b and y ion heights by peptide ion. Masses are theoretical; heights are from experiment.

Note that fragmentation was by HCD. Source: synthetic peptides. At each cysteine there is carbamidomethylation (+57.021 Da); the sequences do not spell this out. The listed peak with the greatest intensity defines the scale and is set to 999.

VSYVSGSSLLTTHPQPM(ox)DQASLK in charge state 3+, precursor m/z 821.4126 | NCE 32
147.1128, 220 <y1>
187.1077, 220 <b2>
260.1969, 60 <y2>
347.2289, 80 <y3>
350.1711, 310 <b3>
418.2660, 50 <y4>
449.2395, 80 <b4>
546.3246, 50 <y5>
634.3086, 60 <y11 2+>
684.8325, 50 <y12 2+>
735.3563, 130 <y13 2+>
779.3990, 50 <b15 2+>
791.8983, 150 <y14 2+>
848.4404, 50 <y15 2+>
891.9564, 80 <y16 2+>
905.4397, 200 <y8>
935.4724, 80 <y17 2+>
963.9831, 380 <y18 2+>
1007.4991, 999 <y19 2+>
1057.0333, 300 <y20 2+>
1130.5510, 410 <y10>
1182.0811, 60 <y22 2+>
1267.6100, 70 <y11>

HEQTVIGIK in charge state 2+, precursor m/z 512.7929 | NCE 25
147.1128, 421 <y1>
260.1969, 53 <y2>
267.1088, 683 <b2>
317.2183, 368 <y3>
383.1981, 210 <b7 2+>
395.1674, 53 <b3>
430.3024, 158 <y4>
595.2834, 210 <b5>
630.4185, 105 <y6>
708.3675, 263 <b6>
758.4771, 789 <y7>
765.3890, 579 <b7>
878.4730, 368 <b8>
887.5197, 999 <y8>

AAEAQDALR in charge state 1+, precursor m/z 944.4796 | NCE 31
143.0815, 40 <b2>
175.1190, 509 <y1>
272.1241, 130 <b3>
288.2030, 60 <y2>
343.1612, 130 <b4>
359.2401, 999 <y3>
471.2198, 40 <b5>
474.2671, 60 <y4>
586.2467, 150 <b6>
657.2839, 130 <b7>
673.3628, 539 <y6>

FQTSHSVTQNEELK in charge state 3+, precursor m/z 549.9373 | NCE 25
147.1128, 40 <y1>
260.1969, 80 <y2>
276.1343, 260 <b2>
301.1401, 20 <b5 2+>
344.6561, 60 <b6 2+>
377.1819, 10 <b3>
380.6954, 40 <y6 2+>
389.2395, 20 <y3>
394.1903, 30 <b7 2+>
431.2193, 60 <y7 2+>
444.7141, 30 <b8 2+>
508.7434, 10 <b9 2+>
518.2820, 20 <y4>
565.7649, 10 <b10 2+>
592.7990, 120 <y10 2+>
601.2729, 10 <b5>
630.2862, 20 <b11 2+>
632.3250, 100 <y5>
636.3149, 70 <y11 2+>
686.8388, 999 <y12 2+>
688.3049, 20 <b6>
694.8075, 20 <b12 2+>
750.8681, 180 <y13 2+>
760.3835, 70 <y6>
787.3734, 30 <b7>
861.4312, 170 <y7>
888.4210, 20 <b8>
960.4996, 30 <y8>
1047.5317, 40 <y9>

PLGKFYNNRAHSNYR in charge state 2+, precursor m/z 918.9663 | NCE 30
175.1190, 999 <y1>
211.1441, 140 <b2>
268.1656, 100 <b3>
338.1823, 210 <y2>
396.2605, 270 <b4>
452.2252, 130 <y3>
539.2573, 160 <y4>
543.3289, 220 <b5>
676.3162, 270 <y5>
706.3923, 110 <b6>
721.3396, 130 <y11 2+>
747.3533, 500 <y6>
750.3787, 140 <b13 2+>
813.8978, 330 <y13 2+>
820.4352, 120 <b7>
831.9104, 180 <b14 2+>
1090.5792, 210 <b9>
1161.6163, 150 <b10>

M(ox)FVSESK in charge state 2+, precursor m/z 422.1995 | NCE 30
147.1128, 408 <y1>
234.1448, 958 <y2>
295.1111, 285 <b2>
363.1874, 143 <y3>
394.1795, 245 <b3>
450.2195, 999 <y4>
549.2878, 897 <y5>
696.3563, 408 <y6>